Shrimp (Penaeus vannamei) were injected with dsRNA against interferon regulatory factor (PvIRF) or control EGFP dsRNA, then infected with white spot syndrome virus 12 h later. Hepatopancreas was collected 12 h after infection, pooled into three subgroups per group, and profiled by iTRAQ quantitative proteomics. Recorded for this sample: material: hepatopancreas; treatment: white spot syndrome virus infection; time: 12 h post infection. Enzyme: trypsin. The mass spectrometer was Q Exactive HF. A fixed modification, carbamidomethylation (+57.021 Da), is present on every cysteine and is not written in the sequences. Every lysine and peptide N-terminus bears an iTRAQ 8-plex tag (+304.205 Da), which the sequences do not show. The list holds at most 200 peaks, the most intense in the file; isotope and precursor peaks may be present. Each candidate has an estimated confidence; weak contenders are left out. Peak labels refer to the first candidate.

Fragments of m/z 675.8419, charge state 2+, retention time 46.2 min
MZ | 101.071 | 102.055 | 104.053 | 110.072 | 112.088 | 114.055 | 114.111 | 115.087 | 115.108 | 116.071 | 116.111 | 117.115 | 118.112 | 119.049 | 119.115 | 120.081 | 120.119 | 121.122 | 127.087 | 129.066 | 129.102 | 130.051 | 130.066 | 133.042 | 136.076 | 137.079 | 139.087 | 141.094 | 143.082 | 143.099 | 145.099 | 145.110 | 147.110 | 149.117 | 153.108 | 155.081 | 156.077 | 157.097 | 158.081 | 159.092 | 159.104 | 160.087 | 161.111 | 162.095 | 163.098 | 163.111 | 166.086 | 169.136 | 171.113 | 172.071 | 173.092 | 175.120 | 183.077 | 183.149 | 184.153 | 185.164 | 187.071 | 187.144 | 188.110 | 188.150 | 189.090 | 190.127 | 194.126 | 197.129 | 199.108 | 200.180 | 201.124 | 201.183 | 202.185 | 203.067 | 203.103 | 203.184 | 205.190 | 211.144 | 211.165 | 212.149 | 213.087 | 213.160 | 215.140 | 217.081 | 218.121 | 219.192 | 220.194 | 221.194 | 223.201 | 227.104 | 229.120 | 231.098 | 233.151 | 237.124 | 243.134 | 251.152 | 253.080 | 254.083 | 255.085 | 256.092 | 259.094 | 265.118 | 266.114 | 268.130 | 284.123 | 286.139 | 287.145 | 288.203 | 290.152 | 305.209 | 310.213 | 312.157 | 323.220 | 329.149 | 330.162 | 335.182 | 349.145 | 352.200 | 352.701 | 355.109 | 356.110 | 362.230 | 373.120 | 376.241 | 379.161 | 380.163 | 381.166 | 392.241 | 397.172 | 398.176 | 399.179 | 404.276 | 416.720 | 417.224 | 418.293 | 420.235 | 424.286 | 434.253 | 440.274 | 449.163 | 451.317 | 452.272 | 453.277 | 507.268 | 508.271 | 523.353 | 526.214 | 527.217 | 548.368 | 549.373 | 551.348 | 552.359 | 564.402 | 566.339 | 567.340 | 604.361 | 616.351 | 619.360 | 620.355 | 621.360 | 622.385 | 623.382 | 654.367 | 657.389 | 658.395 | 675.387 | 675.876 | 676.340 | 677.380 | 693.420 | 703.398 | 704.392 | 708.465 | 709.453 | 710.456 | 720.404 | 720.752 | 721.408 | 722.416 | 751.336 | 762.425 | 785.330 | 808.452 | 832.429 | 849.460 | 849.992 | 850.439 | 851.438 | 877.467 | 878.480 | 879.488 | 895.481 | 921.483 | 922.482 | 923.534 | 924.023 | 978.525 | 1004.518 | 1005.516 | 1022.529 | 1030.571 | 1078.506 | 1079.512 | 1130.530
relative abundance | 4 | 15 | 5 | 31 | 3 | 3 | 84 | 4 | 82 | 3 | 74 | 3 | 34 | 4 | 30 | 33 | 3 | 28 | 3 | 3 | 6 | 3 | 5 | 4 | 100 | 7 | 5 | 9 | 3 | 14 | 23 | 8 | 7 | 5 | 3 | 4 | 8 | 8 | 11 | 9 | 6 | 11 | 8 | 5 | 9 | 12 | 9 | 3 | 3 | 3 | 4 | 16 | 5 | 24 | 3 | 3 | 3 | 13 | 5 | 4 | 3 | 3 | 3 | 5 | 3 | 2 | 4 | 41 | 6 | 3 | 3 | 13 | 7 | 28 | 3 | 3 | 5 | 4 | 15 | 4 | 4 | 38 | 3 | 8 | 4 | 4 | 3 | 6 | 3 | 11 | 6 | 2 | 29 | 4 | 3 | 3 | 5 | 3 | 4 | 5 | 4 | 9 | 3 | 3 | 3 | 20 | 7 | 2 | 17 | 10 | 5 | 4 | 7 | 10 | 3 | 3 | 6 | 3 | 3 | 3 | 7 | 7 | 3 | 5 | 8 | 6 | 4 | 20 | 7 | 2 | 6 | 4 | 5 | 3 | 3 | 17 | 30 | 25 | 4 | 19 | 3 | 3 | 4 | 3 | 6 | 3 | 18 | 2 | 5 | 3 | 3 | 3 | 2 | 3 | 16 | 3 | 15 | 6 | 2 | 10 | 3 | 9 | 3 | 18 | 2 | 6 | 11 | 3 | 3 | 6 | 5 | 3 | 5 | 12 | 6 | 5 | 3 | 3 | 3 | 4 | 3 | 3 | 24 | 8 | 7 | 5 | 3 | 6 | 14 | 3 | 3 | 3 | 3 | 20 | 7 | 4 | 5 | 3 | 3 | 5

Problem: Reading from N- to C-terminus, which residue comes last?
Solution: Phenylalanine (F).

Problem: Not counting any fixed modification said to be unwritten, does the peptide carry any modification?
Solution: No.

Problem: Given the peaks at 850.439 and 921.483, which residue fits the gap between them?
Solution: A residue mass of 71.037, that of alanine (A), matches the observed gap of 71.044.

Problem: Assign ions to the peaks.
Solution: y1 +F 166.086, y2 +Y 329.149, b1 +S 392.241, b2 +D 507.268, b3 +L 620.355, b4 +T 721.408, b5 +E 850.439, b6 +A 921.483, b7 +T 1022.529, b4-H2O 703.398, b5-H2O 832.429, b7-H2O 1004.518, imm(E) 102.055, imm(Y) 136.076, reporter ion 114.111, reporter ion 115.108, reporter ion 116.111, reporter ion 117.115, reporter ion 118.112, reporter ion 119.115, reporter ion 120.119, reporter ion 121.122, imm(Y) M+1 137.079, b2 M+1 508.271, b3 M+1 621.360, b4 M+1 722.416, b5 M+1 851.438, b6 M+1 922.482, b7-H2O M+1 1005.516

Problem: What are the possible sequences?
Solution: SDLTEATYF
Est. probability: 99%

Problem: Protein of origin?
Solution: Malate dehydrogenase (C7M84_009706, A0A423T5Y1), residues 283 to 291.

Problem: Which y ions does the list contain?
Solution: y1 and y2.